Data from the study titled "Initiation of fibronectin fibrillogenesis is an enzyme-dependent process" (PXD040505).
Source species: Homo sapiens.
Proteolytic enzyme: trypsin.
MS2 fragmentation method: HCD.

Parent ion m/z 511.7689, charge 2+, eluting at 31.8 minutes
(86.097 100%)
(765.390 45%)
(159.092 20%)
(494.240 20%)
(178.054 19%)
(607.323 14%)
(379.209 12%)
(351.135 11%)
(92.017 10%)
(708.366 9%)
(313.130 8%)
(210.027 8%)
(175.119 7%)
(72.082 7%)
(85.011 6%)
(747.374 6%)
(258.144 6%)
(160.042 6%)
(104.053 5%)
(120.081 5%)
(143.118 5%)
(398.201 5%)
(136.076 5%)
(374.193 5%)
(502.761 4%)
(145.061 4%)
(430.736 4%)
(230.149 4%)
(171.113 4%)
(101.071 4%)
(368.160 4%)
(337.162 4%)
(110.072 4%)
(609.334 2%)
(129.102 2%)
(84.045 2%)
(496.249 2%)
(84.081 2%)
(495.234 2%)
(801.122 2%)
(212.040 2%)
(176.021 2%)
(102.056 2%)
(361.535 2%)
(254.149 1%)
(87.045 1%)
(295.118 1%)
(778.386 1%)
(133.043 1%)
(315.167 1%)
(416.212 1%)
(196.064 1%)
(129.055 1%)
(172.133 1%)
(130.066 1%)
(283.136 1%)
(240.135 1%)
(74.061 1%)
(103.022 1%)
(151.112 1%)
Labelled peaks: {"immonium T": 74.061, "immonium L/I": 86.097, "immonium F": 120.081, "int(GI-28)": 143.118, "b2": 145.061, "int(GI)": 171.113, "y1": 175.119, "a3": 230.149, "b3-18": 240.135, "b3": 258.144, "b4": 315.167, "y7-18^2+": 374.193, "y3": 379.209, "b5-18": 398.201, "b5": 416.212, "y8-18^2+": 430.736, "y4": 494.240, "p-18^2+": 502.761, "y5": 607.323, "y6": 708.366, "y7-18": 747.374, "y7": 765.390}
Best candidate: SGIGTLDGFR (99%)
Modifications: none | Calculated monoisotopic mass: 1021.5193 Da | Explained intensity: 63% | Bonds covered: 7 of 9 | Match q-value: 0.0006 | From protein: Fibrinogen alpha chain (FGA, P02671) | Residues: 501-510 | Termini: one end was not made by the enzyme